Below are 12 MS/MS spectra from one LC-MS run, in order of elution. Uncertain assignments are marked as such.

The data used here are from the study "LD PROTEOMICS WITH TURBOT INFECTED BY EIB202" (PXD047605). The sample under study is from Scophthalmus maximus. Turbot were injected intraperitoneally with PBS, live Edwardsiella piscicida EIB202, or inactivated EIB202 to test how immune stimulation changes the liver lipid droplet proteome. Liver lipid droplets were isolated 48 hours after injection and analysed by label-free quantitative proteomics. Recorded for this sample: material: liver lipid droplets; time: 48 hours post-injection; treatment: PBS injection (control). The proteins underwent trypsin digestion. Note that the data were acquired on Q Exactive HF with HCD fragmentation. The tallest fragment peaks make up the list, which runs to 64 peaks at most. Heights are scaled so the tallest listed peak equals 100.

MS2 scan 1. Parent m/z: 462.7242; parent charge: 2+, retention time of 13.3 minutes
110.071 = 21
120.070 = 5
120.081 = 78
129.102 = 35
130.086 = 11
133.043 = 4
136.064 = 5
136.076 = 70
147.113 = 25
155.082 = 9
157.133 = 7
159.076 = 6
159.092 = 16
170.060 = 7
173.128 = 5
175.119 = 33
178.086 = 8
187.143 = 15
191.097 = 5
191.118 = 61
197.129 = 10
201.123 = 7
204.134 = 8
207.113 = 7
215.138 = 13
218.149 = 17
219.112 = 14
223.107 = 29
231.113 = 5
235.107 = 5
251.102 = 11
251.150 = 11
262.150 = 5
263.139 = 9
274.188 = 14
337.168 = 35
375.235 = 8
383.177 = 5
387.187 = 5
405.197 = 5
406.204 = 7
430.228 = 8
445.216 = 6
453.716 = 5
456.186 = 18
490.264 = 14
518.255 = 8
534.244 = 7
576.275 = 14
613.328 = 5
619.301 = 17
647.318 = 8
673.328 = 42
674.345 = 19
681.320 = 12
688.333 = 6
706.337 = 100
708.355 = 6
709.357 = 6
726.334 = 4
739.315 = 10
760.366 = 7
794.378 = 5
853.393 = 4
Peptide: AFSEDLSR
Confidence: 99%
Theoretical neutral mass: 923.4349 Da | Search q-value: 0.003 | Measured neutral mass: 923.434 Da
Matched peaks: 706.337 -> y(6) | 120.081 -> immonium F | 191.118 -> a(2) | 175.119 -> y(1) | 619.301 -> y(5) | 490.264 -> y(4) | 219.112 -> b(2) | 375.235 -> y(3) | 688.333 -> y(6)-H2O | 262.150 -> y(2) | 453.716 -> parent-H2O 2+ | 853.393 -> y(7)

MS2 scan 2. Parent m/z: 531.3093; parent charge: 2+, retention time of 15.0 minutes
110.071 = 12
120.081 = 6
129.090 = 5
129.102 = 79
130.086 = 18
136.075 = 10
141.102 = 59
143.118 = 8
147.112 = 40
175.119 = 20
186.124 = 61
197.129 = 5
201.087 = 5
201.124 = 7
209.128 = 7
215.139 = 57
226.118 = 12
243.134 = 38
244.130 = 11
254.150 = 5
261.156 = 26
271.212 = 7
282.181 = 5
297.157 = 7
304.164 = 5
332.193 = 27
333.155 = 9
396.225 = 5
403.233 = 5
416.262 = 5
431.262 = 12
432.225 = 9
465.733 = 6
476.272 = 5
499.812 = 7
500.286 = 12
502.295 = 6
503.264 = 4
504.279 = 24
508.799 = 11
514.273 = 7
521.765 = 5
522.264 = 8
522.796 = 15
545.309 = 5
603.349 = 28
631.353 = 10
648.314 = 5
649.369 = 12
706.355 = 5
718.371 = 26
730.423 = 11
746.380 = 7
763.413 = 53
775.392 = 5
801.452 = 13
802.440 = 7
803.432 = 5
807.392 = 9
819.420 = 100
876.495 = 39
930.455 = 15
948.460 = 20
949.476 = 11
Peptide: (+57.02)-KLNFAVANK
Confidence: 70%
Not ruled out: K(+57.02)LNFAVANK (prob. 20%)
Measured neutral mass: 1060.604 Da
Matched peaks (first sequence): 129.102 -> y(1)-H2O | 186.124 -> b(1) | 763.413 -> y(7) | 147.112 -> y(1) | 876.495 -> y(8) | 332.193 -> y(3) | 261.156 -> y(2) | 130.086 -> y(1)-NH3 | 522.796 -> parent-NH3 2+ | 801.452 -> b(7) | 649.369 -> y(6) | 431.262 -> y(4) | 730.423 -> b(6) | 244.130 -> y(2)-NH3 | 631.353 -> b(5) | 333.155 -> internal NFA | 432.225 -> internal NFAV | 271.212 -> a(2) | 746.380 -> y(7)-NH3 | 502.295 -> y(5) | 120.081 -> immonium F | 282.181 -> b(2)-NH3 | 396.225 -> b(3)-NH3

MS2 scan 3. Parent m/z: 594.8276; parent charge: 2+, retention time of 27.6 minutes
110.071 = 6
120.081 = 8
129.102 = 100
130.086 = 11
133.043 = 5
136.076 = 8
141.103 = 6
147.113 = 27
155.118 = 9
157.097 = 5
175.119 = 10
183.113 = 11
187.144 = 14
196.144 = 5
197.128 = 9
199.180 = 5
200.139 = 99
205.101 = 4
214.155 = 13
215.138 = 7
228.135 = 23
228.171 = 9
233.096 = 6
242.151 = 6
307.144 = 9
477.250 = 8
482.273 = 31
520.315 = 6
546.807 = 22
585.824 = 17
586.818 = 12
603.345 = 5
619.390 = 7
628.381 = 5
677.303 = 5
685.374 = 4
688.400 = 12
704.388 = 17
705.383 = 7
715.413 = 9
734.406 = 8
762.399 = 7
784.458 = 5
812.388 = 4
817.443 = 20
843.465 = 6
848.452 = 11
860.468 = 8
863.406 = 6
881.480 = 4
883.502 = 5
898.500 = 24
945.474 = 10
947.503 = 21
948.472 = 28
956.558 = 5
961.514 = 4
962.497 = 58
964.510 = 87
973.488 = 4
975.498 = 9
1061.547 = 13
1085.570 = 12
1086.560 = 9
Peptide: QLSGVTEDIVK
Confidence: 85%
Theoretical neutral mass: 1187.6398 Da | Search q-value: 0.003 | Measured neutral mass: 1187.641 Da
Matched peaks: 129.102 -> y(1)-H2O | 147.113 -> y(1) | 947.503 -> y(9) | 704.388 -> y(6) | 585.824 -> parent-H2O 2+ | 214.155 -> a(2) | 130.086 -> y(1)-NH3 | 228.171 -> y(2)-H2O | 860.468 -> y(8) | 242.151 -> b(2) | 603.345 -> y(5) | 812.388 -> b(8)-H2O

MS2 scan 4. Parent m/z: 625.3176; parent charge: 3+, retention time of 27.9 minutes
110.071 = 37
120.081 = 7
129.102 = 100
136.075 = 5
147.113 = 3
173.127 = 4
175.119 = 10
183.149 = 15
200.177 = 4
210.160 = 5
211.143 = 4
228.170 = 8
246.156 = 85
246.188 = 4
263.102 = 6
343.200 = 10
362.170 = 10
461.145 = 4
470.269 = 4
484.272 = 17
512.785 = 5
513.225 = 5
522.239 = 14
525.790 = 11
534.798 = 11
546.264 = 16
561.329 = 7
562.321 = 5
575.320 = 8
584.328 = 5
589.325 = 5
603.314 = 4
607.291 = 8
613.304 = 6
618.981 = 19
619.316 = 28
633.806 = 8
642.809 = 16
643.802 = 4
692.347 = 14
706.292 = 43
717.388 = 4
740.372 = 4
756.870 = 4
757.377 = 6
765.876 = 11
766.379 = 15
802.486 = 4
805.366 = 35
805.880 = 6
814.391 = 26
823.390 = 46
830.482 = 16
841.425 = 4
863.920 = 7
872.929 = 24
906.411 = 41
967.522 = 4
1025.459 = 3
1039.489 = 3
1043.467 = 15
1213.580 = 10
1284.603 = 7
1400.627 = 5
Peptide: KVDFVAGLHTVC(+57.02)GAGDAR isolated at M+1
Confidence: 99%
Theoretical neutral mass: 1871.9312 Da | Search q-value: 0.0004 | Measured neutral mass: 1872.931 Da (M+1 peak)
Matched peaks: 246.156 -> y(2) | 823.390 -> y(16) 2+ | 706.292 -> y(7) | 906.411 -> y(9) | 110.071 -> immonium H | 805.366 -> y(8) | 619.316 -> parent-NH3 3+ | 814.391 -> b(16) 2+ | 872.929 -> y(17) 2+ | 618.981 -> parent-H2O 3+ | 484.272 -> b(9) 2+ | 642.809 -> y(13) 2+ | 546.264 -> y(6) | 830.482 -> b(8) | 766.379 -> y(15) 2+ isotope | 1043.467 -> y(10) | 522.239 -> y(10) 2+ | 692.347 -> y(14) 2+ | 534.798 -> b(10) 2+ | 525.790 -> b(10)-H2O 2+ | 765.876 -> y(15) 2+ | 362.170 -> internal VDF | 175.119 -> y(1) | 343.200 -> b(3) | 1213.580 -> y(12) | 228.170 -> b(2) | 575.320 -> b(11)-H2O 2+ | 633.806 -> y(13)-H2O 2+ | 607.291 -> y(12) 2+ | 863.920 -> y(17)-H2O 2+ | 120.081 -> immonium F | 1284.603 -> y(13) | 805.880 -> b(16)-NH3 2+ | 263.102 -> internal DF | 757.377 -> y(15)-NH3 2+ | 584.328 -> b(11) 2+ | 589.325 -> b(5) | 210.160 -> b(2)-H2O | 513.225 -> y(10)-H2O 2+ | 211.143 -> b(2)-NH3 | 717.388 -> b(7) | 200.177 -> a(2) | 967.522 -> b(9) | 756.870 -> b(15) 2+ | 802.486 -> a(8) | 1025.459 -> y(10)-H2O

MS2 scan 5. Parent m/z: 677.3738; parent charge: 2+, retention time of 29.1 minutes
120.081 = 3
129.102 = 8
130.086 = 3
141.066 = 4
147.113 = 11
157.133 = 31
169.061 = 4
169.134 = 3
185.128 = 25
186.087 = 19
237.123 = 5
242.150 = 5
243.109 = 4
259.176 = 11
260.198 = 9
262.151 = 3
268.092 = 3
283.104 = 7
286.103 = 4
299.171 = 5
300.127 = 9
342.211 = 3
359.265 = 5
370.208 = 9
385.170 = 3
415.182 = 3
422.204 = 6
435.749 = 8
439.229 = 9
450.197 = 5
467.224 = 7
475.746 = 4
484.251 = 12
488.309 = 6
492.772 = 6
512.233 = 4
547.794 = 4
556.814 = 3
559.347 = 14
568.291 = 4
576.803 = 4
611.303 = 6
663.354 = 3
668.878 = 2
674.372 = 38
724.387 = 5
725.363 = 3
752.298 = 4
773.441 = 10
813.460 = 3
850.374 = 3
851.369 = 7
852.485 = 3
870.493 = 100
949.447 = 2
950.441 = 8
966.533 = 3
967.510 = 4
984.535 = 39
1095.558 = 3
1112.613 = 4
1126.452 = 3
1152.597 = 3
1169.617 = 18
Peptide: ALGQNPVN(+0.98)AEVLK
Confidence: 99%
Theoretical neutral mass: 1352.7300 Da | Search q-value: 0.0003 | Measured neutral mass: 1352.733 Da
Matched peaks: 870.493 -> y(8) | 984.535 -> y(9) | 674.372 -> y(6) | 157.133 -> a(2) | 185.128 -> b(2) | 186.087 -> internal GQ | 1169.617 -> y(11) | 559.347 -> y(5) | 484.251 -> b(5) | 147.113 -> y(1) | 773.441 -> y(7) | 260.198 -> y(2) | 370.208 -> b(4) | 439.229 -> internal QNPV | 129.102 -> y(1)-H2O | 435.749 -> y(8) 2+ | 467.224 -> b(5)-NH3 | 492.772 -> y(9) 2+ | 488.309 -> y(4) | 611.303 -> internal PVN(+0.98)AEV | 299.171 -> internal LGQ | 242.150 -> b(3) | 359.265 -> y(3) | 243.109 -> internal QN | 967.510 -> y(9)-NH3 | 547.794 -> y(10)-H2O 2+ | 512.233 -> internal PVN(+0.98)AE | 576.803 -> y(11)-NH3 2+ | 130.086 -> y(1)-NH3 | 852.485 -> y(8)-H2O | 415.182 -> internal VN(+0.98)AE | 342.211 -> a(4) | 1095.558 -> y(10)-NH3 | 1152.597 -> y(11)-NH3 | 966.533 -> y(9)-H2O

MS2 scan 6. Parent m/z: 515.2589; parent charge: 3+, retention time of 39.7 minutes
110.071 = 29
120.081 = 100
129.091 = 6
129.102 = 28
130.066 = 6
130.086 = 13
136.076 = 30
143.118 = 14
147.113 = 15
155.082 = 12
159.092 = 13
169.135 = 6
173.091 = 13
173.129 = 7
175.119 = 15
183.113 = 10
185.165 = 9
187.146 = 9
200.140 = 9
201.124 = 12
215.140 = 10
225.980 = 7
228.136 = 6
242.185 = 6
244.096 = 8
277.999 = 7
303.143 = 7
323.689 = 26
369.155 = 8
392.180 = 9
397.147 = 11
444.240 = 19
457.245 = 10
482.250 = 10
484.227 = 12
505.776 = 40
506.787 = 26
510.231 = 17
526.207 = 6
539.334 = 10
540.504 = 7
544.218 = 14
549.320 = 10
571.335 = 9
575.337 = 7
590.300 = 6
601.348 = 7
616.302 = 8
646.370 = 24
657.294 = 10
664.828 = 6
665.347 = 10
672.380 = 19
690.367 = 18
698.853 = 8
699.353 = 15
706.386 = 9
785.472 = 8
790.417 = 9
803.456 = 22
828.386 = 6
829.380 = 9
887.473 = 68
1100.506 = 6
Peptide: FN(+0.98)GSHIPGSPFQVR
Confidence: 95%
Theoretical neutral mass: 1542.7579 Da | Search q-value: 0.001 | Measured neutral mass: 1542.755 Da
Matched peaks: 120.081 -> immonium F | 887.473 -> y(8) | 110.071 -> immonium H | 323.689 -> y(5) 2+ | 646.370 -> y(5) | 444.240 -> y(8) 2+ | 175.119 -> y(1) | 544.218 -> b(5) | 397.147 -> internal N(+0.98)GSH | 657.294 -> b(6) | 549.320 -> y(4) | 790.417 -> y(7) | 698.853 -> y(13) 2+ | 526.207 -> b(5)-H2O

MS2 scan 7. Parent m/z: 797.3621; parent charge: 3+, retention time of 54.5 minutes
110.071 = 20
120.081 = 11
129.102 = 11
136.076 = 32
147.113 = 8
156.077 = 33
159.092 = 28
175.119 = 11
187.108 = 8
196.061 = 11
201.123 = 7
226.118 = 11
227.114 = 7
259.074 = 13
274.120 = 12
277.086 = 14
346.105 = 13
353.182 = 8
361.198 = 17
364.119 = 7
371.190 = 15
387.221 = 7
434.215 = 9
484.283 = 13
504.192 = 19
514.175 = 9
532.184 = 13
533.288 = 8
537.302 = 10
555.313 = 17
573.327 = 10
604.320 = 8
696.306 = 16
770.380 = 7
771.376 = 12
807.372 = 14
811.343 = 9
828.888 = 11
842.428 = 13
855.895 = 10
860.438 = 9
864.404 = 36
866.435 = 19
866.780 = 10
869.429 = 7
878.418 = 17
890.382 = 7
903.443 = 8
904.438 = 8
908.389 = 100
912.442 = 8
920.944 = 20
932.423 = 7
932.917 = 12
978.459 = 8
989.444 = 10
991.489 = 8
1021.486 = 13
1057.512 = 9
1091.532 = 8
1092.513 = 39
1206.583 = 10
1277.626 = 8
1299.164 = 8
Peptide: EM(+15.99)SWIADTYANTIAHTDINAH
Confidence: 99%
Theoretical neutral mass: 2389.0645 Da | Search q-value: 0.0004 | Measured neutral mass: 2389.064 Da
Matched peaks: 864.404 -> y(16) 2+ | 156.077 -> y(1) | 136.076 -> immonium Y | 159.092 -> immonium W | 920.944 -> y(17) 2+ | 110.071 -> immonium H | 878.418 -> y(8) | 277.086 -> b(2) | 807.372 -> y(7) | 346.105 -> b(3)-H2O | 259.074 -> b(2)-H2O | 532.184 -> b(4)-H2O | 771.376 -> y(14) 2+ | 828.888 -> y(15) 2+ | 855.895 -> y(16)-NH3 2+ | 1206.583 -> y(11) | 1057.512 -> y(19) 2+ | 1277.626 -> y(12) | 991.489 -> y(9) | 912.442 -> y(17)-NH3 2+ | 364.119 -> b(3) | 227.114 -> y(2)

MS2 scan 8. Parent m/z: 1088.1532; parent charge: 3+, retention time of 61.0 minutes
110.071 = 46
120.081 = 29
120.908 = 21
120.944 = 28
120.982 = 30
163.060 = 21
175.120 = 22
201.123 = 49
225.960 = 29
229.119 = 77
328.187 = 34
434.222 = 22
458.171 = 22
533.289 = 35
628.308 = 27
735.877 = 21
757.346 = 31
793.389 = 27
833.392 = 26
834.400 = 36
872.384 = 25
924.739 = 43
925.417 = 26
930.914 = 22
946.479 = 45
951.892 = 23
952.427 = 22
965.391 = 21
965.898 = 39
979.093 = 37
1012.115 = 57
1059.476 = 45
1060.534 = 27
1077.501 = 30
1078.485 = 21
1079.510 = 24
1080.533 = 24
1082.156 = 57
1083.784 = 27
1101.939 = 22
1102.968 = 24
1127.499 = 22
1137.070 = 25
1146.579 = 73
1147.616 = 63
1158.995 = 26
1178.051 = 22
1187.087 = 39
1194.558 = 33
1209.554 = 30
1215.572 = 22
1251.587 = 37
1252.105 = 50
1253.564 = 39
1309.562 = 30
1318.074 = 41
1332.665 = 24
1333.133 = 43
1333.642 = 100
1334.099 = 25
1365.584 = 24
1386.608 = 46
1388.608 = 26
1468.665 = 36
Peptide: no confident match
Measured neutral mass: 3261.438 Da

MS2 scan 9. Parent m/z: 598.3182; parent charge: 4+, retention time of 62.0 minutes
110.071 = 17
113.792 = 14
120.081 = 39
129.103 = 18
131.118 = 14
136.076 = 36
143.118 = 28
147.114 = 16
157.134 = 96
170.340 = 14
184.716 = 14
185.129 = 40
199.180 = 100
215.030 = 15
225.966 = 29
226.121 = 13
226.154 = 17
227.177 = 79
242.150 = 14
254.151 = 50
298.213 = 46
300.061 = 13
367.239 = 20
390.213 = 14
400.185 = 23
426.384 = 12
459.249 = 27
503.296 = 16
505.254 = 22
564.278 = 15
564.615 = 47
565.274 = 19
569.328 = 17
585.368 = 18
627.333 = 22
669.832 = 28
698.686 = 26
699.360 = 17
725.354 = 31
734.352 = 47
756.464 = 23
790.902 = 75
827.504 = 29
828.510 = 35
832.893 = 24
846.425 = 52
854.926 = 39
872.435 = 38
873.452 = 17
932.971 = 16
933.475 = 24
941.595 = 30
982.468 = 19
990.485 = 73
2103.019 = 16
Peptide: ILAIN(+0.98)GVQLEDLTHGAAVDHFR
Confidence: 90%
Theoretical neutral mass: 2389.2390 Da | Measured neutral mass: 2389.244 Da
Matched peaks: 199.180 -> a(2) | 157.134 -> internal LA-CO | 227.177 -> b(2) | 790.902 -> y(14) 2+ | 990.485 -> y(18) 2+ | 734.352 -> y(13) 2+ | 298.213 -> b(3) | 185.129 -> internal LA | 120.081 -> immonium F | 854.926 -> y(15) 2+ | 872.435 -> y(8) | 725.354 -> y(13)-H2O 2+ | 669.832 -> y(12) 2+ | 459.249 -> y(3) | 933.475 -> y(17) 2+ isotope | 400.185 -> internal N(+0.98)GVQ | 505.254 -> y(9) 2+ | 110.071 -> immonium H | 932.971 -> y(17) 2+ | 242.150 -> internal QL

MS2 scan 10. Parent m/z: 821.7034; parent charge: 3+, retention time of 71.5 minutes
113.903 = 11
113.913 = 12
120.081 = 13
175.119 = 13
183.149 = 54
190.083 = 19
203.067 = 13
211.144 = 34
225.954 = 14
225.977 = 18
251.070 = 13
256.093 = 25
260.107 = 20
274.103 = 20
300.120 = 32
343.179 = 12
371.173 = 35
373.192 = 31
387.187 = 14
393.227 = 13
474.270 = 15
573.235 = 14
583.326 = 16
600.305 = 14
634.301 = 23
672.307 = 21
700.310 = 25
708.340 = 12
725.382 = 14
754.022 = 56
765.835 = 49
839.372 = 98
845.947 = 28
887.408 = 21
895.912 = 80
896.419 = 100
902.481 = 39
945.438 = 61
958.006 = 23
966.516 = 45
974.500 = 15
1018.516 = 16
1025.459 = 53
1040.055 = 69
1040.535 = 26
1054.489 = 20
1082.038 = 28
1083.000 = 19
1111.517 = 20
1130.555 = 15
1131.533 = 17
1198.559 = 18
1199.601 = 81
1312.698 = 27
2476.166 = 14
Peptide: SDPLC(+57.02)VLFMNSSGPHWC(+57.02)EIGR isolated at M+1
Confidence: 99%
Theoretical neutral mass: 2461.0977 Da | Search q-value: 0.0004 | Measured neutral mass: 2462.088 Da (M+1 peak)
Matched peaks: 896.419 -> y(15) 2+ isotope | 839.372 -> y(14) 2+ | 895.912 -> y(15) 2+ | 945.438 -> y(16) 2+ | 754.022 -> y(19) 3+ | 1025.459 -> y(17) 2+ | 765.835 -> y(13) 2+ | 371.173 -> internal PLC(+57.02) | 300.120 -> b(3) | 373.192 -> internal LC(+57.02)V | 700.310 -> y(12) 2+ | 634.301 -> y(5) | 672.307 -> b(6) | 887.408 -> y(15)-NH3 2+ | 1054.489 -> y(8) | 1111.517 -> y(9) | 1198.559 -> y(10) | 583.326 -> internal PLC(+57.02)VL | 474.270 -> y(4) | 573.235 -> b(5) | 175.119 -> y(1) | 120.081 -> immonium F | 203.067 -> b(2)

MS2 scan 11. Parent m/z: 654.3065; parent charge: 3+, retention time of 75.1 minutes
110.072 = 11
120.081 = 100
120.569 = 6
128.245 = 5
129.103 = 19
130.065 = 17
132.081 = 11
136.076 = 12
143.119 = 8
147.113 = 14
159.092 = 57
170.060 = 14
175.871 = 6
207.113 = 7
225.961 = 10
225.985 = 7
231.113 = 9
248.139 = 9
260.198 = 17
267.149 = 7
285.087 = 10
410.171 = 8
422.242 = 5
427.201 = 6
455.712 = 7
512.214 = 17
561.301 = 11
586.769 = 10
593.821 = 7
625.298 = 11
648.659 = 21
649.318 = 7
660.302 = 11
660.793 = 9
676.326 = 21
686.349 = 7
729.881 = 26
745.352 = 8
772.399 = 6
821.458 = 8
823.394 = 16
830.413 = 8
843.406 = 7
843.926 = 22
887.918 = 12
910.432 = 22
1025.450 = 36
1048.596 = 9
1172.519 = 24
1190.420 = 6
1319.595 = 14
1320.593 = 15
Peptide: WN(+0.98)GLGIFFDSFDNDGKK
Confidence: 90%
Theoretical neutral mass: 1959.9003 Da | Measured neutral mass: 1959.898 Da
Matched peaks: 120.081 -> immonium F | 159.092 -> immonium W | 1025.450 -> y(9) | 1172.519 -> y(10) | 910.432 -> y(8) | 676.326 -> y(6) | 129.103 -> y(1)-H2O | 512.214 -> b(5)-NH3 | 823.394 -> y(7) | 1320.593 -> y(11) isotope | 147.113 -> y(1) | 1319.595 -> y(11) | 887.918 -> y(16) 2+ | 561.301 -> y(5) | 660.302 -> y(11) 2+ | 625.298 -> b(6)-NH3 | 586.769 -> y(10) 2+ | 285.087 -> b(2)-NH3 | 410.171 -> internal FFD | 830.413 -> y(15) 2+ | 745.352 -> y(13) 2+ | 455.712 -> y(8) 2+

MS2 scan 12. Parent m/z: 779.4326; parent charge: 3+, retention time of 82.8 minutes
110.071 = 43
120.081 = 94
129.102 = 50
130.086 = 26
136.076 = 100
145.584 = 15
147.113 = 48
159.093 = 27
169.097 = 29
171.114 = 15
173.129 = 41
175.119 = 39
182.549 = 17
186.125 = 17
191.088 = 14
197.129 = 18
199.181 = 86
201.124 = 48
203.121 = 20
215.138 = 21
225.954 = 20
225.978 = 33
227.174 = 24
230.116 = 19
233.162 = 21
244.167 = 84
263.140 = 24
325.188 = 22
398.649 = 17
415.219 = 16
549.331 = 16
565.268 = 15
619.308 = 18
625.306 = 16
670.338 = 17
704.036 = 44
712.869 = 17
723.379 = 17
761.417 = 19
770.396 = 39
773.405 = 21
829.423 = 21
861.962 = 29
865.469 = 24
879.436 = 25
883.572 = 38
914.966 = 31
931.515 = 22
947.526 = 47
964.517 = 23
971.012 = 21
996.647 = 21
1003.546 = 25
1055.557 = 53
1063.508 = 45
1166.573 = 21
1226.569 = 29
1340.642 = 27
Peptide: KEDFVLDSEYLITQLVVVPK isolated at M+1
Confidence: 90%
Theoretical neutral mass: 2334.2723 Da | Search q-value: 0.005 | Measured neutral mass: 2335.276 Da (M+1 peak)
Matched peaks: 136.076 -> immonium Y | 120.081 -> immonium F | 244.167 -> y(2) | 129.102 -> y(1)-H2O | 147.113 -> y(1) | 1063.508 -> b(9) | 883.572 -> y(8) | 1226.569 -> b(10) | 130.086 -> y(1)-NH3 | 829.423 -> b(7)-H2O | 996.647 -> y(9) | 619.308 -> b(5) | 415.219 -> internal VLDS